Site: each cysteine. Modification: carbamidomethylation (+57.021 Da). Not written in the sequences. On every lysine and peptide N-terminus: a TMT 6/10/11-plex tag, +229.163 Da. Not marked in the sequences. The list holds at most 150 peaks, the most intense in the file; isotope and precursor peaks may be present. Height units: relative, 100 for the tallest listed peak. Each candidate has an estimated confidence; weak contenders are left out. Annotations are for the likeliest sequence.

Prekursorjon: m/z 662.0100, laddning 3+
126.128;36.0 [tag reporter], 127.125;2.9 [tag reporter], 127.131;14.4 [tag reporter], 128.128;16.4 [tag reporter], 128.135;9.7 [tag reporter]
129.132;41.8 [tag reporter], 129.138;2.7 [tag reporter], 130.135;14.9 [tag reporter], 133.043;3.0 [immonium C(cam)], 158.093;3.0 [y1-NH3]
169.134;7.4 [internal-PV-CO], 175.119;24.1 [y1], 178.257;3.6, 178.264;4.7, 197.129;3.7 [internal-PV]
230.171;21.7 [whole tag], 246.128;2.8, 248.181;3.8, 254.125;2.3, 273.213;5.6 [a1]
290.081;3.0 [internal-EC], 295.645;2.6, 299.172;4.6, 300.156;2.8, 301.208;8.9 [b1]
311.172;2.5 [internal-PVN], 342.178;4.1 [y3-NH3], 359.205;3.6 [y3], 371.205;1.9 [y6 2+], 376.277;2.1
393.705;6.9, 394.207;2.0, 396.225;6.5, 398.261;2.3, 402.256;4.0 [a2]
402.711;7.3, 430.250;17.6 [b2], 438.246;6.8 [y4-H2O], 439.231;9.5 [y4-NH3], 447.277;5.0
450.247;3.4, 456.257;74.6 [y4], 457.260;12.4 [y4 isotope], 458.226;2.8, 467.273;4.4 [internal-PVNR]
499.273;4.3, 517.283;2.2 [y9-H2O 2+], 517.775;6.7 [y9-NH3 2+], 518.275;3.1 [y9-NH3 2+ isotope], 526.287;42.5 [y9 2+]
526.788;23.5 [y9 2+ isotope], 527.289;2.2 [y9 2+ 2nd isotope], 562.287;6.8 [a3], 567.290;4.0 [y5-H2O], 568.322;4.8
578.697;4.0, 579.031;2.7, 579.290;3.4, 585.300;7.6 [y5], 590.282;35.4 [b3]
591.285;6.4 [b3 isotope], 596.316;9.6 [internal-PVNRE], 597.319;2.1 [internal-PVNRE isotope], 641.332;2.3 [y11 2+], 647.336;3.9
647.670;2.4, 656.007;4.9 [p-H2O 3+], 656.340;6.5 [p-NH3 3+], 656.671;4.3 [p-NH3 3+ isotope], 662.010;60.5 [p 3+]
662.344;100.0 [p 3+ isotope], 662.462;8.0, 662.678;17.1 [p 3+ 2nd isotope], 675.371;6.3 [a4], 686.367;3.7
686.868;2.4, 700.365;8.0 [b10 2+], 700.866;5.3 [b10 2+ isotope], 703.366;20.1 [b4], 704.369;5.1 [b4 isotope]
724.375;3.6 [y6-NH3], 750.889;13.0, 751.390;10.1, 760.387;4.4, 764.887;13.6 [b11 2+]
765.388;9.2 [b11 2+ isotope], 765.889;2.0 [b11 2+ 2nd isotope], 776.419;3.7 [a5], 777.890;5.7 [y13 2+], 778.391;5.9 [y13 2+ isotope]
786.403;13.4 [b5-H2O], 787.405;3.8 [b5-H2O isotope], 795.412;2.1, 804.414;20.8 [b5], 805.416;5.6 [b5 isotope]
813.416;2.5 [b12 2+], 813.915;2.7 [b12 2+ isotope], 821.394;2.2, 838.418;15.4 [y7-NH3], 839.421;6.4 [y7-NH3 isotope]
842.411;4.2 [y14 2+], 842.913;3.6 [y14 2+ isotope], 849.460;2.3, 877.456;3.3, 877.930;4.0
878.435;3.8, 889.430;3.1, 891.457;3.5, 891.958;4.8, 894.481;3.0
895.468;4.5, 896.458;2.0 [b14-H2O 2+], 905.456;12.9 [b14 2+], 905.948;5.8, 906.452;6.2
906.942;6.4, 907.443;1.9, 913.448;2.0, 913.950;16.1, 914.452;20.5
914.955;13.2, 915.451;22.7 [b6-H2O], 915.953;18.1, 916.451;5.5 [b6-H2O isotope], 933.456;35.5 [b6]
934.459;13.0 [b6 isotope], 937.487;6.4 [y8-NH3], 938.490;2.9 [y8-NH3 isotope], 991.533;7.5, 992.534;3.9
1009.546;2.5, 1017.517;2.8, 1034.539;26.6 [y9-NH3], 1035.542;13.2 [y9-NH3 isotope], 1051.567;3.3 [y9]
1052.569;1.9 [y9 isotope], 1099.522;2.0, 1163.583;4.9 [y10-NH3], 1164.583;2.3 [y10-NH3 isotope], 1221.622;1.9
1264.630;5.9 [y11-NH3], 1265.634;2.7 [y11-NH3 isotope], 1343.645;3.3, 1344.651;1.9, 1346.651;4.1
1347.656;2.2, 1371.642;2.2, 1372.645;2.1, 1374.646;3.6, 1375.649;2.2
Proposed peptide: AECLTEPVNREPPSR - 0.99
Mods: only the fixed ones | Chemical formula: C80[13C]4H139N24[15N]O28S | Precursor error: +1.8 ppm | Source protein: Glycerol-3-phosphate dehydrogenase (Gpd2, G3HT22) | Termini: one end was not made by the enzyme | Order not fixed by the main ion series: P7-N9, P13-S14

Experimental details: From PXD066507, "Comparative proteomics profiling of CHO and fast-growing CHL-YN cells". Material from Cricetulus griseus was analysed. Experimental condition: tmt channels: CHO-K1-IgG cells, CHL-YN-IgG cells, lung tissue (triplicates); fraction: 24. Proteolysis was carried out with trypsin. The peptide ions were fragmented by HCD; the mass spectrometer was Orbitrap Fusion Lumos.